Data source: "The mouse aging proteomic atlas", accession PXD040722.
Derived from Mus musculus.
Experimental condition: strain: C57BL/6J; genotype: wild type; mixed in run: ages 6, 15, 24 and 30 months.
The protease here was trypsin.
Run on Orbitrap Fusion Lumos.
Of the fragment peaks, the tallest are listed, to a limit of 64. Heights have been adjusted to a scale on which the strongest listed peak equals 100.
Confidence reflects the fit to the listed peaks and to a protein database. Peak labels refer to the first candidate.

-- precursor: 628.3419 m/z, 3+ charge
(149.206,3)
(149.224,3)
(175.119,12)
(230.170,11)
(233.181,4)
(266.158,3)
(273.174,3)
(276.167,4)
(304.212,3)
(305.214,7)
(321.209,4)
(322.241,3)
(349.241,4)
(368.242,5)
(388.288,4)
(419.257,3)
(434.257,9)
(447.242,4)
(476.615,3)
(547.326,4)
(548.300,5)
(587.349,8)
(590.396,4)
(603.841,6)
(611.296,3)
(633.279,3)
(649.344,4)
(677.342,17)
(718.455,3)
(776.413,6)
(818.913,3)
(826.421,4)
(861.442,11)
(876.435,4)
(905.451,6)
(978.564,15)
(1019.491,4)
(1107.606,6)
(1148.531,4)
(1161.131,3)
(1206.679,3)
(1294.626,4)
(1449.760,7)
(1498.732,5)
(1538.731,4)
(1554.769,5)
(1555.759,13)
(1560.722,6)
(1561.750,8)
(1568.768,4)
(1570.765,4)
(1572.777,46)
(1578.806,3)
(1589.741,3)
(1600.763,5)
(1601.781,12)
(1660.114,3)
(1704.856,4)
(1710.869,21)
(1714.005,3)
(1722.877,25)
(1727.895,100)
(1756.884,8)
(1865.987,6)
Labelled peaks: 175.119 = y1, 304.212 = y2++, 368.242 = y3++, 978.564 = y5, 1107.606 = y6, 1206.679 = y7, 603.841 = y7++, 1449.760 = y9, 434.257 = b1, 548.300 = b2, 677.342 = b3, 776.413 = b4, 905.451 = b5, 1019.491 = b6, 1148.531 = b7, 590.396 = y2-NH3, 718.455 = y3-NH3, 649.344 = a3, 305.214 = whole tag
Call: [+304.2071]-ENEVENEQK[+304.2071]R (0.99)
Mods: a TMTpro tag on the N-terminus and a TMTpro tag on K9
Calculated mass: 1882.0041 Da
Error: -0.1 ppm
Intensity explained: 25%
Bonds covered: 9 of 9
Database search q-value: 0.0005
Cleavage: one end was not made by the enzyme
Stretches of unproven order: none